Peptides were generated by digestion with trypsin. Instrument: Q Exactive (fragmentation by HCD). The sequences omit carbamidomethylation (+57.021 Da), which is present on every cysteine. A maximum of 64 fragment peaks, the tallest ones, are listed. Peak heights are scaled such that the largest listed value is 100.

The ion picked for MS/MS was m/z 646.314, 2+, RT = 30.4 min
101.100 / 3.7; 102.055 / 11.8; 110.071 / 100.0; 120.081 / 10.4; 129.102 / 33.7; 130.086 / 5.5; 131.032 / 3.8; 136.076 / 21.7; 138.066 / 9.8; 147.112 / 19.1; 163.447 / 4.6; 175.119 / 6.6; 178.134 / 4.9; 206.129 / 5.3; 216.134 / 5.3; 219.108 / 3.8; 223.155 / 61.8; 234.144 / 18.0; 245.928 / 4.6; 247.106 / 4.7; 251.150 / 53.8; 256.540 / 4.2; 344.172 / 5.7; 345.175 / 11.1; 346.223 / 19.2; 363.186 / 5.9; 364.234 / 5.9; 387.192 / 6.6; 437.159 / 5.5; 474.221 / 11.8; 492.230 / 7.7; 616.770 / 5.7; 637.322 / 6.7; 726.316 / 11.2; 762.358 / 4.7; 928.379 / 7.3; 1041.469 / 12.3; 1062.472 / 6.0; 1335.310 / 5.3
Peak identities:
ion	m/z
y(1)	147.112
y(2)	234.144
y(3)	363.186
y(4)	492.230
y(8)	928.379
y(9)	1041.469
b(2)	251.150
b(3)	364.234
b(6)	637.322
y(1)-H2O	129.102
y(1)-NH3	130.086
y(2)-H2O	216.134
y(3)-H2O	345.175
y(4)-H2O	474.221
b(3)-H2O	346.223
a(2)	223.155
Imm-E	102.055
Imm-H	110.071
Imm-Y	136.076
Call: HLISDAYEESK (very high)
Calculated monoisotopic mass: 1290.6092 Da | Explained intensity: 78% | Measured neutral mass: 1290.613 Da | Stretches of unproven order: H1-L2, S4-A6